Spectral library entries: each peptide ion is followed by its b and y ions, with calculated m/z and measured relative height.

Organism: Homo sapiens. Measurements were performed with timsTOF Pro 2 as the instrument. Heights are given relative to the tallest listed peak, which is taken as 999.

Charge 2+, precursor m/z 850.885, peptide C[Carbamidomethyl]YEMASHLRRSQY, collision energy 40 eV
<peaks>
324.101 [999] [b2]
453.144 [712] [b3]
553.273 [805] [y4]
992.396 [102] [b8]
1148.498 [537] [b9]
</peaks>

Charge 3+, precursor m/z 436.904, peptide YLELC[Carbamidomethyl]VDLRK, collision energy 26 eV
<peaks>
303.214 [578] [y2]
395.716 [653] [y6^2]
416.298 [779] [y3]
452.258 [681] [y7^2]
516.779 [999] [y8^2]
519.281 [751] [b4]
531.325 [543] [y4]
573.321 [283] [y9^2]
630.393 [439] [y5]
790.424 [757] [y6]
903.508 [479] [y7]
</peaks>

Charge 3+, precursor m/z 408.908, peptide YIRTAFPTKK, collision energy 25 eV
<peaks>
237.158 [350] [y4^2]
267.655 [417] [b4^2]
275.208 [198] [y2]
310.692 [84] [y5^2]
346.211 [471] [y6^2]
376.255 [417] [y3]
433.256 [252] [b3]
473.308 [999] [y4]
474.785 [518] [y8^2]
475.758 [424] [b8^2]
531.327 [242] [y9^2]
534.303 [296] [b4]
605.341 [619] [b5]
620.377 [336] [y5]
691.414 [407] [y6]
752.409 [289] [b6]
</peaks>

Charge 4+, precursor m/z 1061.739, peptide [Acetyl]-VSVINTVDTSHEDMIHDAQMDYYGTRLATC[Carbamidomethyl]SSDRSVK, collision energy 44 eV
<peaks>
229.118 [999] [b2]
328.187 [464] [b3]
441.271 [785] [b4]
555.314 [464] [b5]
656.361 [577] [b6]
755.430 [440] [b7]
932.455 [648] [y16^2]
1119.518 [630] [y19^2]
1191.023 [392] [b21^2]
</peaks>

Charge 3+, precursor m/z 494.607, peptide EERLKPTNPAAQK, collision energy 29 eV
<peaks>
257.653 [526] [y5^2]
415.194 [550] [b3]
417.246 [999] [y4]
484.762 [217] [b8^2]
514.298 [767] [y5]
528.278 [444] [b4]
568.807 [806] [b10^2]
604.325 [396] [b11^2]
628.341 [555] [y6]
656.373 [106] [b5]
729.389 [627] [y7]
826.442 [179] [y8]
854.473 [256] [b7]
968.516 [560] [b8]
1207.643 [430] [b11]
</peaks>

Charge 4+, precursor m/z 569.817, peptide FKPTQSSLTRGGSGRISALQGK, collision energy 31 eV
<peaks>
204.134 [541] [y2]
276.171 [916] [b2]
332.193 [463] [y3]
565.817 [697] [y12^2]
602.328 [482] [b11^2]
602.330 [936] [b5]
603.346 [414] [y6]
643.868 [726] [y13^2]
694.392 [702] [y14^2]
702.865 [541] [b14^2]
716.430 [317] [y7]
837.966 [999] [y17^2]
889.478 [614] [b8]
901.995 [940] [y18^2]
952.519 [678] [y19^2]
1001.045 [356] [y20^2]
1016.585 [224] [y10]
1130.628 [409] [y12]
</peaks>

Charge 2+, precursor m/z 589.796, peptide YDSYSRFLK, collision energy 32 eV
<peaks>
260.197 [999] [y2]
279.098 [701] [b2]
366.130 [529] [b3]
650.398 [668] [y5]
772.326 [450] [b6]
813.462 [423] [y6]
900.494 [430] [y7]
919.394 [457] [b7]
1015.521 [873] [y8]
1032.479 [503] [b8]
</peaks>

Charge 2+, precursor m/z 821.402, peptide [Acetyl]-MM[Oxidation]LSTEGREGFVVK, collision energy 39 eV
<peaks>
246.181 [714] [y2]
345.250 [999] [y3]
434.178 [753] [b3]
549.340 [206] [y5]
808.322 [491] [b7]
891.505 [840] [y8]
1020.547 [626] [y9]
1121.595 [516] [y10]
1150.487 [611] [b10]
1208.627 [500] [y11]
1297.555 [563] [b11]
1321.711 [143] [y12]
1396.624 [254] [b12]
</peaks>

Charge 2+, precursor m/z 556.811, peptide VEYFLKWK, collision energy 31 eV
<peaks>
229.118 [390] [b2]
333.192 [261] [y2]
392.182 [277] [b3]
461.287 [591] [y3]
539.250 [284] [b4]
574.371 [494] [y4]
652.334 [226] [b5]
721.440 [718] [y5]
780.429 [168] [b6]
884.503 [999] [y6]
966.508 [197] [b7]
1013.545 [578] [y7]
</peaks>

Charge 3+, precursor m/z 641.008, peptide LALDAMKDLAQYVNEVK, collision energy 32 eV
<peaks>
298.213 [699] [b3]
375.224 [518] [y3]
413.239 [590] [b4]
429.723 [495] [b8^2]
486.265 [450] [b9^2]
489.267 [440] [y4]
588.335 [359] [y5]
667.345 [268] [b12^2]
719.374 [395] [y12^2]
751.398 [436] [y6]
754.893 [440] [y13^2]
812.406 [513] [y14^2]
858.439 [513] [b8]
868.948 [359] [y15^2]
879.457 [363] [y7]
904.467 [999] [y16^2]
950.494 [745] [y8]
971.523 [209] [b9]
1042.560 [236] [b10]
1063.578 [409] [y9]
1170.619 [195] [b11]
1178.605 [218] [y10]
</peaks>

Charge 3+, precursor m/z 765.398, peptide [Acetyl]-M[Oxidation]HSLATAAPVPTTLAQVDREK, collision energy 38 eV
<peaks>
327.112 [378] [b2]
350.160 [414] [b6^2]
414.144 [297] [b3]
421.197 [999] [b8^2]
432.257 [724] [y3]
469.724 [40] [b9^2]
527.228 [338] [b4]
598.265 [432] [b5]
629.344 [625] [y11^2]
646.352 [414] [y5]
699.313 [423] [b6]
727.404 [423] [y13^2]
762.923 [261] [y14^2]
770.350 [144] [b7]
774.410 [248] [y6]
798.441 [531] [y15^2]
841.387 [859] [b8]
845.448 [230] [y7]
848.965 [698] [y16^2]
884.484 [711] [y17^2]
941.026 [387] [y18^2]
958.532 [171] [y8]
1037.508 [234] [b10]
1059.579 [329] [y9]
1160.627 [279] [y10]
1257.680 [292] [y11]
1453.801 [198] [y13]
1524.838 [171] [y14]
</peaks>

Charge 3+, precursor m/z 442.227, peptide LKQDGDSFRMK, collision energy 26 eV
<peaks>
334.681 [484] [y5^2]
370.245 [91] [b3]
420.705 [999] [y7^2]
434.254 [313] [y3]
485.272 [444] [b4]
542.248 [408] [y9^2]
581.323 [270] [y4]
589.785 [361] [b10^2]
606.296 [341] [y10^2]
657.320 [468] [b6]
668.355 [424] [y5]
783.382 [190] [y6]
840.403 [416] [y7]
955.430 [206] [y8]
1083.489 [135] [y9]
</peaks>